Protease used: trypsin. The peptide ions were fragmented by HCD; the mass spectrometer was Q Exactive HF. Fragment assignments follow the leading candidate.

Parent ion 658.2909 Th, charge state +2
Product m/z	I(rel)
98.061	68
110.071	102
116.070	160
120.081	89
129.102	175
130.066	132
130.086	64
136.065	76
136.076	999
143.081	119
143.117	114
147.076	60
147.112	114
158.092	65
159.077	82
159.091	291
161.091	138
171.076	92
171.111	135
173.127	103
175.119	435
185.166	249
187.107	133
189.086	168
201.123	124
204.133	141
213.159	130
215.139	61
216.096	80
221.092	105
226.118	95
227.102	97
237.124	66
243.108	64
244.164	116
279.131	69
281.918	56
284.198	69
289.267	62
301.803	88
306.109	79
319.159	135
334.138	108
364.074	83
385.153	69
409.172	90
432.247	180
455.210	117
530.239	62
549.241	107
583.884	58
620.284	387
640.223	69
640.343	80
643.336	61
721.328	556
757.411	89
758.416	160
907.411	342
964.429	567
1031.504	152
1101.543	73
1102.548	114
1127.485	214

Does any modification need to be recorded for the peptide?
No, none to report.

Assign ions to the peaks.
y1 (175.119), y4 (549.241), y5 (620.284), y6 (721.328), y7 (907.411), y8 (964.429), y9 (1127.485), b2 (189.086), b4 (409.172), y1-NH3 (158.092), b2-H2O (171.076), b3-H2O (334.138), a2 (161.091), int(YG) (221.092), imm Y (136.076), imm W (159.091)

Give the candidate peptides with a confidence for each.
STYGWTANMER [99%]

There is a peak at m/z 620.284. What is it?
m/z 620.284 is assigned as y5, that is, the last 5 residues (ANMER), charge 1+.

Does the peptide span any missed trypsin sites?
There are none.